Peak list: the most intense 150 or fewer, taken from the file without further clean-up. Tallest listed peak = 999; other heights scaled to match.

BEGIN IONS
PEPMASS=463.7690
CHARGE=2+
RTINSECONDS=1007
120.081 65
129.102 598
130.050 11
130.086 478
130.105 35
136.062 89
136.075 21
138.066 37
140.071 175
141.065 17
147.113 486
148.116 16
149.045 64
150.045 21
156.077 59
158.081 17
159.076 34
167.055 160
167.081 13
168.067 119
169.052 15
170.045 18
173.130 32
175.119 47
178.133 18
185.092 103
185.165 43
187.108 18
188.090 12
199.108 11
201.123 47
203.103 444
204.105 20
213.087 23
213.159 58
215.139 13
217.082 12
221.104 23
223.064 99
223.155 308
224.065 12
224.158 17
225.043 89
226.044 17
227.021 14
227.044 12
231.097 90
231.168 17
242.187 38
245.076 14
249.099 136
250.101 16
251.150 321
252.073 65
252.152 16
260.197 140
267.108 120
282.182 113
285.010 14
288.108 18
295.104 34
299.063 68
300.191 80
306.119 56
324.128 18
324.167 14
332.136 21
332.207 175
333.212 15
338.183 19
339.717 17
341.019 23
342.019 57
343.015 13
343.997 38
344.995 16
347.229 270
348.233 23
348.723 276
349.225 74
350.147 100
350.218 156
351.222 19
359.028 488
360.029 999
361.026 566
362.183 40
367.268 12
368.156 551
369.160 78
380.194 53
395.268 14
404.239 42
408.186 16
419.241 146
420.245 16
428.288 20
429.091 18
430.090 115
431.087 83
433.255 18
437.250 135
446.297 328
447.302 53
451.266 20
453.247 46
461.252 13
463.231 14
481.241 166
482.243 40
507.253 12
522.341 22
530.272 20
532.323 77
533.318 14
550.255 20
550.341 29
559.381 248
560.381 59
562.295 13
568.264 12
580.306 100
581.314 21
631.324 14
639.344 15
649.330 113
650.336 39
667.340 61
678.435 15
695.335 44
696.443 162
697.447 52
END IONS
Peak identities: 147.113 [y1], 260.197 [y2], 347.229 [y3], 446.297 [y4], 559.381 [y5], 696.443 [y6], 348.723 [y6²⁺], 231.097 [b2], 368.156 [b3], 481.241 [b4], 580.306 [b5], 667.340 [b6], 129.102 [y1-H2O], 130.086 [y1-NH3], 242.187 [y2-H2O], 428.288 [y4-H2O], 215.139 [y4-NH3²⁺], 678.435 [y6-H2O], 339.717 [y6-H2O²⁺], 404.239 [y7-H2O²⁺], 213.087 [b2-H2O], 350.147 [b3-H2O], 562.295 [b5-H2O], 649.330 [b6-H2O], 203.103 [a2], 453.247 [a4], 639.344 [a6], 282.182 [internal IVS-H2O], 300.191 [internal IVS], 350.218 [internal HIV], 362.183 [internal EHI-H2O], 380.194 [internal EHI], 437.250 [internal HIVS], 130.105 [y1-H2O+i], 148.116 [y1+i], 204.105 [a2+i], 348.233 [y3+i], 349.225 [y6²⁺+i], 351.222 [internal HIV+i], 369.160 [b3+i], 447.302 [y4+i], 482.243 [b4+i], 560.381 [y5+i], 581.314 [b5+i], 650.336 [b6-H2O+i], 697.447 [y6+i]
Best candidate: TEHIVSLK [99%]
Modifications: none; Molecular formula: C41H71N11O13; Matched intensity: 50%; Backbone bonds with an ion: 6 of 7; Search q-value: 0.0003

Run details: The sample: organism: Alternaria alternata; material: resting conidia. The protease used was trypsin. The mass spectrometer used for acquisition was Q Exactive.